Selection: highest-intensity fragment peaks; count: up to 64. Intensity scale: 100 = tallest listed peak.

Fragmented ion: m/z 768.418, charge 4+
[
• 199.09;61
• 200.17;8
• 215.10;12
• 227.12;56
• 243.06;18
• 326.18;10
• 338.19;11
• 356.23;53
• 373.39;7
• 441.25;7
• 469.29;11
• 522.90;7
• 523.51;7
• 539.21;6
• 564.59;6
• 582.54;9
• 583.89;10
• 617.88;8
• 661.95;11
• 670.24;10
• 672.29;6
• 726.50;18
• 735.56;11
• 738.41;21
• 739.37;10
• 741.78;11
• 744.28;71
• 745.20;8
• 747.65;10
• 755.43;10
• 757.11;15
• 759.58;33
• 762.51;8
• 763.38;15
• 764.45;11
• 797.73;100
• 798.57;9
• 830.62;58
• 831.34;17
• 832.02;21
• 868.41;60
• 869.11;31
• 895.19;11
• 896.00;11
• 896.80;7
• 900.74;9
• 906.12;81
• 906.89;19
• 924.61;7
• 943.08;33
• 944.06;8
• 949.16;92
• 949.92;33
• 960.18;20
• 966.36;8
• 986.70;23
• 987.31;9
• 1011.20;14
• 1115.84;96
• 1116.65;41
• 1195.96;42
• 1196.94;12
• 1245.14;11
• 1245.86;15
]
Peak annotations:
y9++: 522.90
y11++ +YD: 661.95
y12++ +E: 726.50
y14++ +PL: 831.34
y15++ +E: 896.00
y16++ +K: 960.18
y19++ +PLT: 1115.84
y19+++: 744.28
y20++ +C(cam): 1195.96
y20+++: 797.73
y21++ +V: 1245.14
y21+++: 830.62
y22+++ +L: 868.41
y23+++ +L: 906.12
y24+++ +E: 949.16
y25+++ +L: 986.70
b2+ +LL: 227.12
b3+ +E: 356.23
b4+ +L: 469.29
b5+ +L: 582.54
b25+++: 966.36
b3-H2O+: 338.19
a2+: 199.09
a4+: 441.25
First choice: LLELLVC(cam)PLTKEPLEYDAAREELISR
Confidence in the match: 99%
Other possibilities: -
Bonds covered: 14 of 25 | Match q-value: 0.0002 | Precursor neutral mass: 3069.643 Da | Order taken from the database: P8-T10, P13-L14, Y16-D17, A18-S25

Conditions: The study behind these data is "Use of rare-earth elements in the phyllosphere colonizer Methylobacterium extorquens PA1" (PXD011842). The sample originates from Methylorubrum extorquens PA1. Sample details: strain: PA1; material: bacterial cells; setting: in planta (Arabidopsis thaliana phyllosphere). Cleavage enzyme: trypsin. Spectra were acquired by HCD fragmentation; the instrument was Orbitrap Fusion. Fragment tolerance: 0.5 m/z.